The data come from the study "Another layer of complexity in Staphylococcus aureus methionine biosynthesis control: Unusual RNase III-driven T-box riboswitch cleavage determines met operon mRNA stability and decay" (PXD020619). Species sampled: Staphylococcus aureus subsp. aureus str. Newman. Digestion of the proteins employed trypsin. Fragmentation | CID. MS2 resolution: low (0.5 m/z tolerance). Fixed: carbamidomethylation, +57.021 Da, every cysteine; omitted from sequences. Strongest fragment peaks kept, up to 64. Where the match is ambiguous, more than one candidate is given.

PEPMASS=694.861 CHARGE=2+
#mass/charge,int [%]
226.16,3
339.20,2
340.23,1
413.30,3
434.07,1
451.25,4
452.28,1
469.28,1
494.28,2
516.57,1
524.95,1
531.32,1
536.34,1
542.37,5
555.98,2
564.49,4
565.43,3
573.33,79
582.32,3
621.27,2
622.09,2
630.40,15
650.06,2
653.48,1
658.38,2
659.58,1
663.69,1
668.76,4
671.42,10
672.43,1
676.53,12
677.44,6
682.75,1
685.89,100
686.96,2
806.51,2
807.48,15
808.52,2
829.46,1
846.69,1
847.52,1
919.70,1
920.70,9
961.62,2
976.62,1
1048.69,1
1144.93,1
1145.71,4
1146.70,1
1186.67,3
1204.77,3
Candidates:
1) ENPQIK[+8.0142]EEIDR[+10.0083], probability 0.99
Modifications: a heavy SILAC label on K6 and a heavy SILAC label on R11
Cleavages seen: 8 of 10
Neutral mass: 1387.707 Da
Ions assigned:
685.89 → prec-H2O++
573.33 → y9++
807.48 → y6+
630.40 → y10++
671.42 → y5+
920.70 → y7+
542.37 → y4+
1145.71 → y9+
451.25 → b4-H2O+
1186.67 → b10-H2O+
1204.77 → b10+
413.30 → y3+
226.16 → b2-H2O+
582.32 → b5+
808.52 → y6+ isotope
1146.70 → y9+ isotope
847.52 → b7+
672.43 → y5+ isotope